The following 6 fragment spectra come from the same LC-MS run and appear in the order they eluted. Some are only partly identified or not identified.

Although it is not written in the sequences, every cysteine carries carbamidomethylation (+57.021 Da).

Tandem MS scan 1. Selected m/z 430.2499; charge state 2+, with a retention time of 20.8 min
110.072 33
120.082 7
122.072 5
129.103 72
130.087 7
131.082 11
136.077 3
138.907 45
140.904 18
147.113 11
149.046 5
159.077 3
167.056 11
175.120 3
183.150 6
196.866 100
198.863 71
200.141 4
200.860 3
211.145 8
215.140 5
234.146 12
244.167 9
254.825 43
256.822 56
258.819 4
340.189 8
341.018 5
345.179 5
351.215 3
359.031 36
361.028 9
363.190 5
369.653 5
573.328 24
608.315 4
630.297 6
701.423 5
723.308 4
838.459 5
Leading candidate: SAKPLESK
Certainty: strong, 85%
Calculated mass: 858.4811 Da; Precursor mass error: +4.8 ppm; Taxon: Candida albicans
Peak identities: 147.113 (y1), 234.146 (y2), 363.190 (y3), 573.328 (y5), 701.423 (y6), 351.215 (y6++), 159.077 (b2), 129.103 (y1-H2O), 130.087 (y1-NH3), 345.179 (y3-H2O), 131.082 (a2)

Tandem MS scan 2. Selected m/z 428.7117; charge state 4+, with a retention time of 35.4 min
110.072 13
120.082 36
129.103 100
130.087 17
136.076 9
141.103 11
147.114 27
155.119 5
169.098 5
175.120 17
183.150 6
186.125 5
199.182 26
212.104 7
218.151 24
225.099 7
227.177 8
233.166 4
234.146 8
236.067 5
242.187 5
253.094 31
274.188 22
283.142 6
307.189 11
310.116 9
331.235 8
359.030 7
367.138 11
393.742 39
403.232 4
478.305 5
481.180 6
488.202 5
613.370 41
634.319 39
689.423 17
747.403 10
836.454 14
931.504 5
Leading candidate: DHGGNN(+0.98)GKPNAGNFIAK
Certainty: strong, 85%
Calculated mass: 1710.8074 Da; Precursor mass error: +6.0 ppm; Taxon: Candida albicans
Peak identities: 147.114 (y1), 218.151 (y2), 331.235 (y3), 478.305 (y4), 931.504 (y9), 253.094 (b2), 310.116 (b3), 367.138 (b4), 481.180 (b5), 129.103 (y1-H2O), 130.087 (y1-NH3), 488.202 (b10-NH3++), 225.099 (a2), 283.142 (internal PNA), 110.072 (H immonium), 120.082 (F immonium)

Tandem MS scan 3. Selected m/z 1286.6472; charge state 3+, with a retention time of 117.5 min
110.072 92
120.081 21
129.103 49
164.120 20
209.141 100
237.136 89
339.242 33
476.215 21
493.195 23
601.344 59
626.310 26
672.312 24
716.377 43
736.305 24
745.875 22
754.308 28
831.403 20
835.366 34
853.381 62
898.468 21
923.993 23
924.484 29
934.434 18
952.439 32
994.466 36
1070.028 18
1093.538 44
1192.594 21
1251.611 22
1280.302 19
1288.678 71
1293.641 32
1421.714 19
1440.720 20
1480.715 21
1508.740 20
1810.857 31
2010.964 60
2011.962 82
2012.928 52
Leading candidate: HVGTGGYLLTHDVASPLKPTNEEFTVVYDDVAQQR at M+1
Certainty: moderate, 75%
Other candidates: HVGTGGYLLTHDVASPLKPTN(+0.98)EEFTVVYDDVAQQR - very weak, 5%
A deamidated peptide is hard to tell from a heavier isotope of the unmodified one.
Peak identities (best match): 601.344 (y5), 716.377 (y6), 831.403 (y7), 994.466 (y8), 1093.538 (y9), 1192.594 (y10), 1293.641 (y11), 1440.720 (y12), 2010.964 (y17), 1070.028 (y18++), 237.136 (b2), 672.312 (b7), 898.468 (b9), 1251.611 (b12), 626.310 (b12++), 1421.714 (b14), 1508.740 (b15), 923.993 (b18++), 745.875 (b15-H2O++), 209.141 (a2), 1280.302 (parent-H2O+++), 339.242 (internal PLK), 493.195 (internal VYDD), 110.072 (H immonium), 120.081 (F immonium), 2011.962 (y17 M+1)

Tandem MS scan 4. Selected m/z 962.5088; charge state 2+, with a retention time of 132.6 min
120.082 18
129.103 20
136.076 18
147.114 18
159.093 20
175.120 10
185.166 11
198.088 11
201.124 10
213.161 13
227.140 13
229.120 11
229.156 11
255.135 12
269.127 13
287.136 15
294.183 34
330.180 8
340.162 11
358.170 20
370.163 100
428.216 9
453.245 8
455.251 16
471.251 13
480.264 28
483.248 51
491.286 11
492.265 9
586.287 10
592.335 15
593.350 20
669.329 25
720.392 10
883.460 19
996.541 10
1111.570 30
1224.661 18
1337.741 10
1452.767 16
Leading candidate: ASAGALDLIDIYQTGSSLK at M+1
Certainty: very strong, 98%
Calculated mass: 1921.9997 Da; Taxon: Candida albicans
Peak identities: 147.114 (y1), 491.286 (y5), 592.335 (y6), 720.392 (y7), 883.460 (y8), 996.541 (y9), 1111.570 (y10), 1224.661 (y11), 1337.741 (y12), 1452.767 (y13), 287.136 (b4), 358.170 (b5), 586.287 (b7), 129.103 (y1-H2O), 269.127 (b4-H2O), 340.162 (b5-H2O), 453.245 (b6-H2O), 330.180 (a5), 136.076 (Y immonium)

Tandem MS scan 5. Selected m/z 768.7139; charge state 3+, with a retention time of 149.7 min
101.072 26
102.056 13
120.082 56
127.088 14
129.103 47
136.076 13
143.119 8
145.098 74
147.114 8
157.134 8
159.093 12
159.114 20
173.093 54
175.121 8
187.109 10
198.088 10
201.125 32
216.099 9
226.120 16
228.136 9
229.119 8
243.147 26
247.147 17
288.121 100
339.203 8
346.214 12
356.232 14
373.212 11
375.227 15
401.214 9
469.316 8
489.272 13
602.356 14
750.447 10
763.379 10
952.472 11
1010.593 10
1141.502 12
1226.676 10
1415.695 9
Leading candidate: TADIGGTATTTEFTEAIINKLD + a sodium ion in place of a proton (+21.982 Da) (site open)
Certainty: weak, 40%
Peak identities: 375.227 (y3), 489.272 (y4), 602.356 (y5), 952.472 (y18++), 173.093 (b2), 288.121 (b3), 229.119 (y2-H2O), 145.098 (a2), 198.088 (internal GGT-H2O), 216.099 (internal GGT), 228.136 (internal IN), 243.147 (internal NK), 356.232 (internal INK), 469.316 (internal IINK), 102.056 (E immonium), 120.082 (F immonium)

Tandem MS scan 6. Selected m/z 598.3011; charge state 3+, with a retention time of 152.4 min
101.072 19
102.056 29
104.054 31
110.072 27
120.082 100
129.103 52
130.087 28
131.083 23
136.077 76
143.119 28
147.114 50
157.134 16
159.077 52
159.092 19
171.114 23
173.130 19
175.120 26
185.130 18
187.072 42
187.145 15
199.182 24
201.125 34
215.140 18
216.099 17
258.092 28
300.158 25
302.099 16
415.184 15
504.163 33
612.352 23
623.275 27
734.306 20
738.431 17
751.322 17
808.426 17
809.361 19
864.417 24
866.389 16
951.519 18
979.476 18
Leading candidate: DALADDITLLQSEMEK at M+1
Certainty: strong, 90%
Calculated mass: 1790.8608 Da; Taxon: Candida albicans
Peak identities: 147.114 (y1), 623.275 (y5), 864.417 (y7), 187.072 (b2), 300.158 (b3), 129.103 (y1-H2O), 130.087 (y1-NH3), 734.306 (y6-NH3), 159.077 (a2), 302.099 (internal ADD), 415.184 (internal LADD), 101.072 (Q immonium), 102.056 (E immonium), 104.054 (M immonium)

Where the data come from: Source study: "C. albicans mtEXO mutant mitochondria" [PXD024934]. Sample source (organism): Candida albicans. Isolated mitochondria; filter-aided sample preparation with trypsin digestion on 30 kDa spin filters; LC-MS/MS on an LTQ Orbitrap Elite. Sample details: material: isolated mitochondria; extract: FASP trypsin digest. Protease: trypsin. The spectra come from LTQ Orbitrap Elite, and fragmentation was by HCD.